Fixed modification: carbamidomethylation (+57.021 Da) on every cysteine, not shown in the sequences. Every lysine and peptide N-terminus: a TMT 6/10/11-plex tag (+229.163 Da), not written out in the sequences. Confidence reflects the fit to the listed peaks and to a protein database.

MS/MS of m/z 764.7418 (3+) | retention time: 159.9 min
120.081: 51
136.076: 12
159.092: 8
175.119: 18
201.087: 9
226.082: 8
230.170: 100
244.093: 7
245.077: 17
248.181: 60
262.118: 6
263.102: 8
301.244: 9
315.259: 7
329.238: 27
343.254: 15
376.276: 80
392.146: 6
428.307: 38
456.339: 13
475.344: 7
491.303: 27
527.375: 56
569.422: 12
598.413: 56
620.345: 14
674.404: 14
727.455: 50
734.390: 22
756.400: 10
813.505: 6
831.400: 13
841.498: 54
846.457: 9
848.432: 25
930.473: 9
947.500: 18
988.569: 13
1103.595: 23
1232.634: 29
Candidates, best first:
1) VVVAENFDEIVNNEN[Deamidated]K - very high, 99%
Mods: deamidation on N15
Elemental formula: C95[13C]8H164N22[15N]2O34
Calculated mass: 2291.2051 Da
Explained intensity: 81%
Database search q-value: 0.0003
Protein match: Protein disulfide-isomerase A3 (PDIA3, P30101)
Precursor neutral mass: 2291.204 Da
Residues the ladder does not order: none
Fragment assignments: 120.08 is imm. F, 201.09 is internal AE, 226.08 is internal EN-H2O, 230.17 is cleaved tag, 244.09 is internal EN, 245.08 is internal DE, 262.12 is internal NF, 263.10 is internal FD, 301.24 is a(1), 329.24 is b(1), 376.28 is y(1), 392.15 is internal FDE, 428.31 is b(2), 491.30 is y(2), 527.38 is b(3), 598.41 is b(4), 620.35 is y(3), 727.46 is b(5), 734.39 is y(4), 813.51 is a(6), 831.40 is y(5)-NH3, 841.50 is b(6), 848.43 is y(5), 930.47 is y(6)-NH3, 947.50 is y(6), 988.57 is b(7), 1103.60 is b(8), 1232.63 is b(9)

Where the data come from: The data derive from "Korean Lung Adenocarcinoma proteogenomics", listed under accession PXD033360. Organism: Homo sapiens. Sample details: material: lung tissue; clinical group: never-smoker lung adenocarcinoma without EGFR or ALK alteration; extract: tryptic peptides, high-pH reversed-phase fraction, global proteome; fraction: 2. The digest was prepared with trypsin. Measured on Q Exactive (HCD).